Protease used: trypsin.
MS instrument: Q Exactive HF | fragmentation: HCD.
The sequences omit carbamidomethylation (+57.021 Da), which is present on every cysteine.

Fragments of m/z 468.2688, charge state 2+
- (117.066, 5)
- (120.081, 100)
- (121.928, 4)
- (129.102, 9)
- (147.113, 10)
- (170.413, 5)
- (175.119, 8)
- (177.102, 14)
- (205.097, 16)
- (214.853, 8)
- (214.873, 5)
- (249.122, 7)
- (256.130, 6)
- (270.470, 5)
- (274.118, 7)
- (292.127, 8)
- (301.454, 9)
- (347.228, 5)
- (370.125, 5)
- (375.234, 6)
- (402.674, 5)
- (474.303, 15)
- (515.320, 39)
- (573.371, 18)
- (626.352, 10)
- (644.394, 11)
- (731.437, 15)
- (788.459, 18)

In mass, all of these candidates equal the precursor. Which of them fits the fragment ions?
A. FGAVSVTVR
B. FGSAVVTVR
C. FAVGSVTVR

FGSAVVTVR (B). Matched b and y ion counts: 6 for A, 8 for B and 4 for C.

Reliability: 0.99
Assigned peaks:
- Imm-F, 120.08
- y1, 175.12
- a2, 177.10
- b2, 205.10
- b3-H2O, 274.12
- b3, 292.13
- y3, 375.23
- y4, 474.30
- y5, 573.37
- y7, 731.44
- y8, 788.46